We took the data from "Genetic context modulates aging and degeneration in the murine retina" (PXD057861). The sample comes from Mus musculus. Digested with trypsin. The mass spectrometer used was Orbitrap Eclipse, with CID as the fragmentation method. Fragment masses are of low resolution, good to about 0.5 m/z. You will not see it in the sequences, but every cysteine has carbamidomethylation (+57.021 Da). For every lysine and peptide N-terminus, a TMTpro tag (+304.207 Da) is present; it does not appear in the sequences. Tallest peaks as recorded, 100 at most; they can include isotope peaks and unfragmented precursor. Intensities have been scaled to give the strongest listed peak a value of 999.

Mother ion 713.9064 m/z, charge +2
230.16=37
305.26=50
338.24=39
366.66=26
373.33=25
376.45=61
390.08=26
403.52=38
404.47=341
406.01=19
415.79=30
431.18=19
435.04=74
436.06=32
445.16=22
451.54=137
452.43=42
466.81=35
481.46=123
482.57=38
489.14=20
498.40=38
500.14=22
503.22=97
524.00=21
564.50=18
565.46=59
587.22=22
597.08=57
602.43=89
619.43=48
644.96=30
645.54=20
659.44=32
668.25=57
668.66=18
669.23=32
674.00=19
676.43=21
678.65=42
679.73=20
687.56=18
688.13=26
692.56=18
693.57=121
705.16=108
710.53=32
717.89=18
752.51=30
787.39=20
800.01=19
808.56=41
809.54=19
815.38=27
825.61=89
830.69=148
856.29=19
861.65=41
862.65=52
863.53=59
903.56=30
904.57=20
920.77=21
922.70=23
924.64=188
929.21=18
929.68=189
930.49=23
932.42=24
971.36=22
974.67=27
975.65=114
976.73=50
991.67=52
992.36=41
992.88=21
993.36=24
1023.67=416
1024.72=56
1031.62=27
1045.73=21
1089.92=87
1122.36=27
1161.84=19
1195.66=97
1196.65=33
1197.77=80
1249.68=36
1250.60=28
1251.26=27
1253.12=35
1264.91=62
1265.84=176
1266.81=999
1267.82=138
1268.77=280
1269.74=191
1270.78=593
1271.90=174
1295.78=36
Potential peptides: {"VVVDLVCYR": 0.99}
Elemental formula: C58[13C]7H108N14[15N]2O17S | Theoretical neutral mass: 1425.7975 Da | Error: +0.6 ppm | Backbone bonds with an ion: 7 of 8 | Cleavage: one end was not made by the enzyme | Stretches of unproven order: Y8-R9
Peak assignments:
  338.24 y2
  498.40 y3
  710.53 y5
  825.61 y6
  924.64 y7
  1023.67 y8
  404.47 b1
  602.43 b3
  830.69 b5
  929.68 b6
  1089.92 b7
  481.46 y3-NH3
  693.57 y5-NH3
  808.56 y6-NH3
  376.45 a1
  503.22 b2 or y8-H2O^2
  705.16 parent-H2O^2
  482.57 y3-NH3+i
  809.54 y6-NH3+i
  930.49 b6+i
  1024.72 y8+i